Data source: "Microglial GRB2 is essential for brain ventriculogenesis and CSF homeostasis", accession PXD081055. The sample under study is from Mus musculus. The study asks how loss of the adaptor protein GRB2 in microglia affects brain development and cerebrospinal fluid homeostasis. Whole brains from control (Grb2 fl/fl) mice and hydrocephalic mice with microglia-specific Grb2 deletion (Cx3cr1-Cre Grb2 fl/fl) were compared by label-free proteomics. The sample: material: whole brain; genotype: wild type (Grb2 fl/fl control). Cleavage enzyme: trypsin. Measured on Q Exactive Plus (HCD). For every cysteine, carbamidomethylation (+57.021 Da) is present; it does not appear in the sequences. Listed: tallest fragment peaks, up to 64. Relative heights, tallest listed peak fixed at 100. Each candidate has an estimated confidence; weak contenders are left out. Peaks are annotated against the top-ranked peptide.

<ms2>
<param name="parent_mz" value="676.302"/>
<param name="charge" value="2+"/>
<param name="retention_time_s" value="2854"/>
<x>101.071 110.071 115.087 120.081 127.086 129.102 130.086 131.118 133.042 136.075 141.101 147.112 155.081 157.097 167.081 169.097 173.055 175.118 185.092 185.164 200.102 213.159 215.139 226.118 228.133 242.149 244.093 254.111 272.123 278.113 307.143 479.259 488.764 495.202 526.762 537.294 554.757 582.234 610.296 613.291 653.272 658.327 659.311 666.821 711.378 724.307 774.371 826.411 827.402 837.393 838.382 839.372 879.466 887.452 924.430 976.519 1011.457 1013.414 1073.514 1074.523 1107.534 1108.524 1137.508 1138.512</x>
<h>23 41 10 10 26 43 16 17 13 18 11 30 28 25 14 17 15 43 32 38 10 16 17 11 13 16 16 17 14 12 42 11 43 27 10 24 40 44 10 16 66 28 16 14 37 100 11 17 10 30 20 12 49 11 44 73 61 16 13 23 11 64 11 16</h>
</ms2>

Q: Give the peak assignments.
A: 724.31 y7, 653.27 y6, 1011.46 y10, 924.43 y9, 582.23 y5, 129.10 y1-H2O, 307.14 y2, 554.76 y11^2, 837.39 y8, 147.11 y1, 495.20 y4, 254.11 PSS-H2O internal, 244.09 b3, 130.09 y1-NH3, 173.06 b2, 272.12 PSS internal, 133.04 Imm-C(cam)

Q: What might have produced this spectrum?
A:
1) GDAPSSLAASGMCK [99%]

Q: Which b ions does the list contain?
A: b2 and b3.

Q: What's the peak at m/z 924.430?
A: m/z 924.430: y9, the last 9 residues (SLAASGMCK), charge 1+.